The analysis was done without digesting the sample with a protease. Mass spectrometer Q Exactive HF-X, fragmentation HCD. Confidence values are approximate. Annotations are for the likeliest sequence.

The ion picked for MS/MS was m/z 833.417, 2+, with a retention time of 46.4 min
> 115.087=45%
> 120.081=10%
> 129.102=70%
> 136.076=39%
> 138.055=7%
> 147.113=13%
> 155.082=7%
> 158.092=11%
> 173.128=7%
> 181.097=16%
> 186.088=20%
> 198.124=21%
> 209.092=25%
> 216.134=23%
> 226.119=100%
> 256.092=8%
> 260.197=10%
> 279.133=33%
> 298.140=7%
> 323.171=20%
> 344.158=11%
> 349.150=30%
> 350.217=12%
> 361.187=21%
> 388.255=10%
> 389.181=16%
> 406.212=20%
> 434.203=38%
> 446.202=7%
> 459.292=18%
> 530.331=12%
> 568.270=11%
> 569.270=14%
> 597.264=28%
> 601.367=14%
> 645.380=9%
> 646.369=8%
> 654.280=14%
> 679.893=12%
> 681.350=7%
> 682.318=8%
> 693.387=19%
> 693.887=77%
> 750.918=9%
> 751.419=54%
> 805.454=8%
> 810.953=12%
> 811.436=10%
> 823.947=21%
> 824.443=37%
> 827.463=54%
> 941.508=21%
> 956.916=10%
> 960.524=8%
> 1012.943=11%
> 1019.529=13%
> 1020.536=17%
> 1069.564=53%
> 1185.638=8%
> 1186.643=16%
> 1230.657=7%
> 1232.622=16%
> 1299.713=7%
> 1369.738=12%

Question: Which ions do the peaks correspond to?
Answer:
129.10 → y1-H2O
136.08 → imm. Y
147.11 → y1
181.10 → a2
209.09 → b2
260.20 → y2
298.14 → int. PEA
323.17 → int. PPQ
349.15 → int. QYG
388.26 → y3
389.18 → int. PQY
406.21 → a4
434.20 → b4
446.20 → int. PQYG
459.29 → y4
530.33 → y5
568.27 → int. PEAAAQ
569.27 → a5
597.26 → b5
601.37 → y6
827.46 → y8
941.51 → y9
1069.56 → y11
1232.62 → y12

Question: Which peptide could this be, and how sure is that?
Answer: (-17.03)-QPPQYGANPEAAAQIK
Match probability: 99%

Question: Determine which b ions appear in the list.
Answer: b2, b4 and b5.